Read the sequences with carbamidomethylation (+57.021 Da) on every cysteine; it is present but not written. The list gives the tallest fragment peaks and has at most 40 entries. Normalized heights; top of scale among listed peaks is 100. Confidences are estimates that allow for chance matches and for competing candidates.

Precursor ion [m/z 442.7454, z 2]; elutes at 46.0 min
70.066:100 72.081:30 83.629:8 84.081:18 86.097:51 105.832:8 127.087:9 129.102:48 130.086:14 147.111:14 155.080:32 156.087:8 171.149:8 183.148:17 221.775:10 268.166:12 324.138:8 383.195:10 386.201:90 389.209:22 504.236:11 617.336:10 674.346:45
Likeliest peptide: LPGLDGNAK, probability 0.99
Elemental formula: C38H65N11O13; Explained intensity: 84%; Bonds covered: 6 of 8; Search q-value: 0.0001; Source protein: Tryptophan--tRNA ligase (trpS, P67595); Position in protein: 194-202; Species: Streptococcus pneumoniae; Observed mass: 883.476 Da
Peaks accounted for: imm. P 70.066 | imm. K-NH3 84.081 | imm. L/I 86.097 | internal PG-CO 127.087 | y1-H2O 129.102 | y1-NH3 130.086 | y1 147.111 | internal PG 155.080 | a2 183.148 | b3 268.166 | y8²⁺ 386.201 | y4 389.209 | y5 504.236 | y6 617.336 | y7 674.346

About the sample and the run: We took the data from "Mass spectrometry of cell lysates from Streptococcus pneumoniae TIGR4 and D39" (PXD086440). The study's record names Streptococcus pneumoniae TIGR4 and Streptococcus pneumoniae D39. Conditions of this sample: strain: D39; genotype: wild type; material: cell lysate; extract: size-exclusion fractions 4-5, >10 kDa, SDS-PAGE band. Enzyme: trypsin. Source instrument: Q Exactive HF.